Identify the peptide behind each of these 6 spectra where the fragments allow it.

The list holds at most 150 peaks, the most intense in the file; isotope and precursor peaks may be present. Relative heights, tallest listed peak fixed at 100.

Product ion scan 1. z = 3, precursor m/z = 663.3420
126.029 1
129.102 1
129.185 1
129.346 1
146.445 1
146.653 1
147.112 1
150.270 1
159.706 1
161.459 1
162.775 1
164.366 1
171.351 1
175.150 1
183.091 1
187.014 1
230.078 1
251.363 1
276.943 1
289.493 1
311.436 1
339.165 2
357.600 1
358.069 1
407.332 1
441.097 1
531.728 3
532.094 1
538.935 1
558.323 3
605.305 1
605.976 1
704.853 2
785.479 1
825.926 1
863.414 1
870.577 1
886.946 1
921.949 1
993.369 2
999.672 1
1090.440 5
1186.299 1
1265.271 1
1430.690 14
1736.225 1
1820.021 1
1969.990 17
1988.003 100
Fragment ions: {"129.102": "y1-H2O", "147.112": "y1", "558.323": "y5", "1430.690": "b12", "1988.003": "p"}
Proposed peptide: YKPDYYKGTQSVNVTPK
Confidence: unlikely, 25%

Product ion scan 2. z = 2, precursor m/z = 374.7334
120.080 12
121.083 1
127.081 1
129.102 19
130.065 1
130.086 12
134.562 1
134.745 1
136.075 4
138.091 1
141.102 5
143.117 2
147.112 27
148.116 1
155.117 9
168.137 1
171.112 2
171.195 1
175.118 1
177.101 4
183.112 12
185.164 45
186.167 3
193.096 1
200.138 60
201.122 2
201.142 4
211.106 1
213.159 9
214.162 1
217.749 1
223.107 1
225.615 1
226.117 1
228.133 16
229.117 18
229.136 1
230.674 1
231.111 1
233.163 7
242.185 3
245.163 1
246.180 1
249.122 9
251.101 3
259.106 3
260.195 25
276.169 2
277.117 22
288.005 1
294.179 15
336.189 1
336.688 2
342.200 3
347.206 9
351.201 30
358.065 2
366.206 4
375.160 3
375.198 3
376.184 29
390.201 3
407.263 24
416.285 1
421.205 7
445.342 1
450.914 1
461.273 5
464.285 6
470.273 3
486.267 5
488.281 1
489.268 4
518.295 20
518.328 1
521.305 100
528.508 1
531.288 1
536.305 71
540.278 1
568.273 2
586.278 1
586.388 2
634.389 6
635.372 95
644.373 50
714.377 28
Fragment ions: none made
Proposed peptide: no reliable match

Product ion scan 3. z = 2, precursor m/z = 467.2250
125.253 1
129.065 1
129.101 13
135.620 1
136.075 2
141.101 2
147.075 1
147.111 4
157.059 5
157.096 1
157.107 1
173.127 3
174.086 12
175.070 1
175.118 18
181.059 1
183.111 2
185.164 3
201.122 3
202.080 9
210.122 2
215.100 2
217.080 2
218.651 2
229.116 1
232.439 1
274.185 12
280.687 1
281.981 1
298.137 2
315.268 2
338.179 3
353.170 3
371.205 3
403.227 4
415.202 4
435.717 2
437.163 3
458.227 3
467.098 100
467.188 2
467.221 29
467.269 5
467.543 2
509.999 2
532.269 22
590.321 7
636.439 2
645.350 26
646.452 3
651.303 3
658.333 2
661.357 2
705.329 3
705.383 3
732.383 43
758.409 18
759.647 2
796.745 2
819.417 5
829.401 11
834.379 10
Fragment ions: none made
Proposed peptide: unknown

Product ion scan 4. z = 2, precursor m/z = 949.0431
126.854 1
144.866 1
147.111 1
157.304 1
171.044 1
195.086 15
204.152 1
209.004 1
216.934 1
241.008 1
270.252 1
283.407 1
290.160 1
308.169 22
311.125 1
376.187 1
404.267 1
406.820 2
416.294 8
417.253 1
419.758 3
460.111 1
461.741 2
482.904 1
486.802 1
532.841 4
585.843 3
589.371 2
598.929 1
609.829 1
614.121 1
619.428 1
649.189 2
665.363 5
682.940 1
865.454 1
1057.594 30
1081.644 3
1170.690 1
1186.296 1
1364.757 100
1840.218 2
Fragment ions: none made
Proposed peptide: unidentified

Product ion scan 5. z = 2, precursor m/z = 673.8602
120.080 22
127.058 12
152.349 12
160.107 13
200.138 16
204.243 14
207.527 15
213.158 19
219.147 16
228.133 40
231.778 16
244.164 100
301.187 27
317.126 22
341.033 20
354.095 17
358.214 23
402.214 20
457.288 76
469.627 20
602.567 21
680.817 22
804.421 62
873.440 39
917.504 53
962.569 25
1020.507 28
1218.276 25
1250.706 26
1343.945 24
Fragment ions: {"120.080": "imm. F", "200.138": "a3", "228.133": "b3", "244.164": "y2", "301.187": "y3", "873.440": "y8", "1020.507": "y9"}
Proposed peptide: GGIVFWADTVGPK
Confidence: probable, 85%
Other contenders: MANLIGFNLEPK (unlikely, 5%)
The fragments do not clearly separate these candidates.

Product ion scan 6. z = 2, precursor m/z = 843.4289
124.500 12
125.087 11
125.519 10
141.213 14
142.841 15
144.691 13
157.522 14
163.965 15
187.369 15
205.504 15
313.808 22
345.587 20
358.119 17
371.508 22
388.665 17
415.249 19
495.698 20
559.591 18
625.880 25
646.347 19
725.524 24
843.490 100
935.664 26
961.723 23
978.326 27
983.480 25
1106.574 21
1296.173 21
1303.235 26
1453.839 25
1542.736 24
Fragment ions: {"646.347": "b6", "983.480": "y7"}
Proposed peptide: GLSFIQGDDWVRHR
Confidence: possible, 60%

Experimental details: Derived from Arabidopsis thaliana. Co-immunoprecipitation with anti-YFP beads coupled to shotgun proteomics was used to identify proteins bound to the plastid protein MKIP1 in Arabidopsis lines expressing MKIP1-YFP, with untransformed wild-type (Col-0) plants as controls. Three independent experiments with multiple replicate plants were analysed separately. The sample was digested using trypsin. Which instrument? Q Exactive. Fragment m/z values are singly charged equivalents where a charge could be assigned, and as recorded otherwise.